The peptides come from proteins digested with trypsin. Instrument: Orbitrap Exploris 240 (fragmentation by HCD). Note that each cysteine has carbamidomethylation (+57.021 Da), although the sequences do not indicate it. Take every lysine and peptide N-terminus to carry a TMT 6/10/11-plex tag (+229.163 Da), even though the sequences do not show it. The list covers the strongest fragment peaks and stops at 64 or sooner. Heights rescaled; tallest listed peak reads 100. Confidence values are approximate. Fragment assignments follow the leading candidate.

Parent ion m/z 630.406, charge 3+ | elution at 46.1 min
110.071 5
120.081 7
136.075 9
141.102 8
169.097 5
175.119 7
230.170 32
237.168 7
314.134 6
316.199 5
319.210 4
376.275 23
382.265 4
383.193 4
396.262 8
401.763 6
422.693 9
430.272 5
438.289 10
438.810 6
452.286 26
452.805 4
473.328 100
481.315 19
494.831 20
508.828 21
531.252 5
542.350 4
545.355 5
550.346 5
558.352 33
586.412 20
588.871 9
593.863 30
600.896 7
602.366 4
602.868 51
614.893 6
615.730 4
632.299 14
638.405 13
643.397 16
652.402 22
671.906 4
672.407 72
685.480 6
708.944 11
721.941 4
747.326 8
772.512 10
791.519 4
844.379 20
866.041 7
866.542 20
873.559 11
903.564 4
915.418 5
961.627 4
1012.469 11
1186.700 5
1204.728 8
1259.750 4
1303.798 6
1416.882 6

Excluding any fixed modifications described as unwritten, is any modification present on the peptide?
No.

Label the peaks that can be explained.
y_1 (376.275) | y_2 (473.328) | y_2^2 (237.168) | y_3 (586.412) | y_4 (685.480) | y_5 (772.512) | y_6 (873.559) | b_4^2 (401.763) | b_5 (903.564) | b_5^2 (452.286) | b_6^2 (508.828) | b_8 (1204.728) | b_8^2 (602.868) | b_9 (1303.798) | b_9^2 (652.402) | b_10 (1416.882) | b_10^2 (708.944) | b_7-H2O^2 (550.346) | b_8-H2O^2 (593.863) | b_9-H2O^2 (643.397) | intact tag (230.170)

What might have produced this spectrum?
GKGTTITSVLPK (prob. 0.99)